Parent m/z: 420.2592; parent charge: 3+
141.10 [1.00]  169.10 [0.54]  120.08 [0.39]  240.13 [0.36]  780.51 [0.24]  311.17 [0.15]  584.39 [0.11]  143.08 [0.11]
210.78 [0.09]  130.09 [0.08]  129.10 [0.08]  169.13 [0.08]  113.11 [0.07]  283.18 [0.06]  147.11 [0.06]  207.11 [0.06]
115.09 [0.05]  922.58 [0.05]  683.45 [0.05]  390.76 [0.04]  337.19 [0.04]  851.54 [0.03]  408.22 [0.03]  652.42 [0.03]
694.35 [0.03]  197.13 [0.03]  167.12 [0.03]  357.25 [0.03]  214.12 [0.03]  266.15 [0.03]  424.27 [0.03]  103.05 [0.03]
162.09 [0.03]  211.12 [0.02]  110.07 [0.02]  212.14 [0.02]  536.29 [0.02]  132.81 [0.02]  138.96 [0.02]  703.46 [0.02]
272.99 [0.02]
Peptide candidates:
  (+26)-AAPAAAPVARPLK (confidence 0.80)
  anything else (confidence 0.20)
Fragment matches:
internal-AA-CO	115.09
y1-H2O+	129.10
y1-NH3+	130.09
a2+	141.10
internal-AA	143.08
y1+	147.11
b2+	169.10
internal-PV-CO	169.13
internal-PV	197.13
internal-AAA	214.12
internal-APA	240.13
b3+	266.15
internal-APAA	311.17
b4+	337.19
y3+	357.25
y7++	390.76
b5+	408.22
internal-PVAR	424.27
y5+	584.39
y6+	683.45
y7+	780.51
y8+	851.54
y9+	922.58

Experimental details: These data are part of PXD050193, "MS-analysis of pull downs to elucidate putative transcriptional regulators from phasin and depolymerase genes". The sample was taken from Cupriavidus necator H16. Experimental condition: strain: Re2058/pCB113 (derived from H16); material: promoter pull-down eluate from crude protein extract; medium: mineral salts medium with canola oil and urea; treatment: promoter DNA pull-down. Digestion of the proteins employed trypsin. The mass spectrometer used for acquisition was Q Exactive HF. Processing: isotope clusters collapsed and converted to charge 1; other peaks left as measured.